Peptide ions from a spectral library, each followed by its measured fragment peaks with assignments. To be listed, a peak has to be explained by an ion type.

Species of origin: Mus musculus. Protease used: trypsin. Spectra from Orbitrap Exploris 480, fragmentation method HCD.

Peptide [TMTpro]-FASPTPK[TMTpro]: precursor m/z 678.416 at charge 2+
305.215	225	cleaved tag
424.290	116	a1
451.322	209	y1
452.285	283	b1
523.323	298	b2
548.375	999	y2
582.359	73	a3
610.354	354	b3
649.423	46	y3
746.476	360	y4
780.460	48	a5
808.456	233	b5
833.510	139	y5
904.547	115	y6
Estimated confidence: very high, 99%

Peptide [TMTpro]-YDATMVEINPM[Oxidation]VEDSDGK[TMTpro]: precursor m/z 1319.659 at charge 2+
305.216	365	cleaved tag
451.324	398	y1
468.281	311	b1
508.345	999	y2
583.308	843	b2
654.346	354	b3
710.407	490	y4
755.396	438	b4
825.432	289	y5
886.436	261	b5
954.478	345	y6
985.508	304	b6
1114.549	415	b7
1233.636	320	y9-CH4SO
Estimated confidence: very high, 99%

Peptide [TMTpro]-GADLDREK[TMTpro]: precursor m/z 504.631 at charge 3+
305.215	340	cleaved tag
368.738	528	y3 2+
451.323	950	y1
482.794	478	y5 2+
548.304	999	b3
562.357	263	y2-H2O
580.367	318	y2
776.415	300	b5
Estimated confidence: very high, 98%

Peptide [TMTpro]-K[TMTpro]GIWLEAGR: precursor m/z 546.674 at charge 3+
158.093	451	y1-NH3
159.093	177	imm W
175.120	898	y1
215.115	197	y2-NH3
303.179	999	y3
305.216	220	cleaved tag
397.774	192	b2 2+
432.222	262	y4
454.317	689	b3 2+
603.899	408	b5 2+
668.421	342	b6 2+
731.387	553	y6
844.471	168	y7
901.492	559	y8
Estimated confidence: very high, 99%